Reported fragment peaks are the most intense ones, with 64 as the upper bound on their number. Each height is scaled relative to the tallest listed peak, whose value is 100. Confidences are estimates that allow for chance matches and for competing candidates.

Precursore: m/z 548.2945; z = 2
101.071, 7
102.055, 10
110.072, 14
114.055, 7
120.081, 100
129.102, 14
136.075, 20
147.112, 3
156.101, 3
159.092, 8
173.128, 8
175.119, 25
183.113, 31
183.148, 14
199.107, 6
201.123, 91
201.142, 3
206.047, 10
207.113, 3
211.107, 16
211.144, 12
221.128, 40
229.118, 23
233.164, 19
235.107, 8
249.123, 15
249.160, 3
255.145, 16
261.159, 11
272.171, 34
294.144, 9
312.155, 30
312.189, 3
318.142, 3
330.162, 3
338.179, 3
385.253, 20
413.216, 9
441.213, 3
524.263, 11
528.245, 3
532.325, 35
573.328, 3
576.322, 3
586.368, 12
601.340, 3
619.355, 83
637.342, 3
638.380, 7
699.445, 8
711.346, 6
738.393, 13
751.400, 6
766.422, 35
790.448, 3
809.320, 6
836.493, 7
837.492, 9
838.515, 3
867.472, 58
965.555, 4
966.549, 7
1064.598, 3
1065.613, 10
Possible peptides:
* EVTFSFLPR - 99%
Precursor mass error: -1.5 ppm
Share of listed intensity explained: 71%
Protein: Nucleolar pre-ribosomal-associated protein 1 (Urb1, Q571H0)
Organism: Mus musculus
Residues the ladder does not order: none
Explained peaks:
101.071, 7 unassigned
102.055, 10 a(1)
110.072, 14 unassigned
114.055, 7 unassigned
120.081, 100 imm(F)
129.102, 14 unassigned
136.075, 20 unassigned
147.112, 3 unassigned
156.101, 3 unassigned
159.092, 8 unassigned
173.128, 8 unassigned
175.119, 25 y(1)
183.113, 31 unassigned
183.148, 14 internal LP-CO
199.107, 6 unassigned
201.123, 91 a(2)
201.142, 3 unassigned
206.047, 10 unassigned
207.113, 3 internal FS-CO
211.107, 16 b(2)-H2O
211.144, 12 internal LP
221.128, 40 internal TF-CO
229.118, 23 b(2)
233.164, 19 internal FL-CO
235.107, 8 internal FS
249.123, 15 internal TF
249.160, 3 unassigned
255.145, 16 y(2)-NH3
261.159, 11 internal FL
272.171, 34 y(2)
294.144, 9 unassigned
312.155, 30 b(3)-H2O
312.189, 3 unassigned
318.142, 3 unassigned
330.162, 3 b(3)
338.179, 3 unassigned
385.253, 20 y(3)
413.216, 9 unassigned
441.213, 3 unassigned
524.263, 11 unassigned
528.245, 3 unassigned
532.325, 35 y(4)
573.328, 3 unassigned
576.322, 3 unassigned
586.368, 12 unassigned
601.340, 3 y(5)-H2O
619.355, 83 y(5)
637.342, 3 unassigned
638.380, 7 unassigned
699.445, 8 unassigned
711.346, 6 unassigned
738.393, 13 unassigned
751.400, 6 unassigned
766.422, 35 y(6)
790.448, 3 unassigned
809.320, 6 unassigned
836.493, 7 unassigned
837.492, 9 unassigned
838.515, 3 unassigned
867.472, 58 y(7)
965.555, 4 unassigned
966.549, 7 y(8)
1064.598, 3 unassigned
1065.613, 10 unassigned

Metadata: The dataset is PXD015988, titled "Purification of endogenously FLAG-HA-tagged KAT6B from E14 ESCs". Sample source (organism): Mus musculus. Digested with trypsin. Spectra were recorded on Orbitrap Fusion Lumos using HCD fragmentation.